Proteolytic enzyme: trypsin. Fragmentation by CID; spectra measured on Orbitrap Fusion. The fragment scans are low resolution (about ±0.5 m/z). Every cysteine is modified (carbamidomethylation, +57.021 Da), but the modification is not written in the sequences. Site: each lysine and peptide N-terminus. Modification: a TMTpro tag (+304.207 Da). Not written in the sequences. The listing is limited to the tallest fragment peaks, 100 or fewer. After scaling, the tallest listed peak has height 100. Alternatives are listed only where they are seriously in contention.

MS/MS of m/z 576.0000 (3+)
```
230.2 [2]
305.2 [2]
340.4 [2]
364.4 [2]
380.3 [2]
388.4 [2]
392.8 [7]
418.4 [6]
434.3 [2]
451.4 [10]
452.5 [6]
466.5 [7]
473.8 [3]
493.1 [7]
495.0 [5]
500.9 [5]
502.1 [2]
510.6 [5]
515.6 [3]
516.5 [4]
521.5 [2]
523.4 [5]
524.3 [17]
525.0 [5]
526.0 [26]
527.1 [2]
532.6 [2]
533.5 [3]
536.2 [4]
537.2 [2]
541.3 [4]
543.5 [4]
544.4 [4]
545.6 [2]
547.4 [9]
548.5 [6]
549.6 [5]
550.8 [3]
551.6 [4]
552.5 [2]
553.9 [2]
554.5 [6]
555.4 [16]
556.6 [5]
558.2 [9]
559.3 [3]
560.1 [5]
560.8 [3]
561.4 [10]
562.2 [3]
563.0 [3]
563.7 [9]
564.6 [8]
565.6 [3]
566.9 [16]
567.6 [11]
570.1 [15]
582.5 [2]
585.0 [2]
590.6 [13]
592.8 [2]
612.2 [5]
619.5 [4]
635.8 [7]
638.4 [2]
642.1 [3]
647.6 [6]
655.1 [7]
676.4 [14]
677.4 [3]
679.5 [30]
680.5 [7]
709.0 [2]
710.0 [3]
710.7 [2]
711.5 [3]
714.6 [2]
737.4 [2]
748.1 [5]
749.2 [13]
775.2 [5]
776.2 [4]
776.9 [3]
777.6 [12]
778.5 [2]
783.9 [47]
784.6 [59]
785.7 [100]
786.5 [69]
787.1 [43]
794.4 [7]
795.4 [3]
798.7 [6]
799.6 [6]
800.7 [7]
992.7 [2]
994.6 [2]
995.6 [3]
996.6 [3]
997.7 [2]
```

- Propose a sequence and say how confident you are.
  IEETNRPMK
Certainty: 0.98
Could also be: -

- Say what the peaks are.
  y1 (451.4), y2 (582.5), y3 (679.5), y6 2+ (526.0), y7 2+ (590.6), b2 (547.4), b3 (676.4), b4 (777.6), b6 2+ (524.3), b8 2+ (638.4), p-H2O 3+ (570.1), b3 isotope (677.4), y3 isotope (680.5), b4 isotope (778.5)

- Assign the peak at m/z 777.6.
  m/z 777.6 corresponds to b4, i.e. the first 4 residues (IEET), charge 1+.

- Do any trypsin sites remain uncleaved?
  There are none.

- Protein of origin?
  TRAF2 and NCK-interacting protein kinase (TNIK, Q9UKE5), residues 816 to 824.